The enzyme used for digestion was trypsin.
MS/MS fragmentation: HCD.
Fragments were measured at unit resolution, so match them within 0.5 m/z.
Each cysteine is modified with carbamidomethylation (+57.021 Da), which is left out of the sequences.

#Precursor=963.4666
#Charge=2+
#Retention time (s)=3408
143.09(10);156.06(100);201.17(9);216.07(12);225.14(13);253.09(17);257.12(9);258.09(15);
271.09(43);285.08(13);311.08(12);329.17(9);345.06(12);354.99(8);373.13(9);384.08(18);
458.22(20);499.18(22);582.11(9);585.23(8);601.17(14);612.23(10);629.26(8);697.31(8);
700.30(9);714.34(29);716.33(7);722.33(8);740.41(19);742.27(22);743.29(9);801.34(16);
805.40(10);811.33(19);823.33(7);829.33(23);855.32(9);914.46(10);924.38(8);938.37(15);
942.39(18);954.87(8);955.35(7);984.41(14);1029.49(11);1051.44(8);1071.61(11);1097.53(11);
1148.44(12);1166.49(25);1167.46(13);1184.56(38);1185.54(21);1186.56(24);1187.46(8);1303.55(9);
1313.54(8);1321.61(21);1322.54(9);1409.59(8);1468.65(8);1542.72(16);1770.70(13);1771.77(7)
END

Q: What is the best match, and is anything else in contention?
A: LSQEFHSLEDKLDLDH (confidence 99%)

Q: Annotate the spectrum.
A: y1 (156.06); b2 (201.17); y2-H2O (253.09); y2 (271.09); b3-H2O (311.08); b3 (329.17); y3 (384.08); b4 (458.22); y4 (499.18); y5 (612.23); a6 (714.34); y6-H2O (722.33); y6 (740.41); b6 (742.27); b6 iso1 (743.29); a7 (801.34); b7-H2O (811.33); b7 (829.33); y7 (855.32); a8 (914.46); b8-H2O (924.38); b8 (942.39); y8 (984.41); b9 (1071.61); y9 (1097.53); y10-H2O (1166.49); y10-H2O iso1 (1167.46); y10 (1184.56); y10 iso1 (1185.54); b10 (1186.56); b10 iso1 (1187.46); y11-H2O (1303.55); y11 (1321.61); y11 iso1 (1322.54); b12-H2O (1409.59); y12 (1468.65); b13 (1542.72); b15 (1770.70); b15 iso1 (1771.77)

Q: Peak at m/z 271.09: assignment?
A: Ion: y2. m/z: 271.09. Corresponds to the last 2 residues (DH), charge 1+.

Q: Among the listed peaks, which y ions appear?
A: y1, y2, y3, y4, y5, y6, y7, y8, y9, y10, y11 and y12.

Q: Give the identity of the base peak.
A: m/z 156.06 = y1; the last residue (H), charge 1+.

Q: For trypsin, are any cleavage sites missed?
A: 1, C-terminal to K11.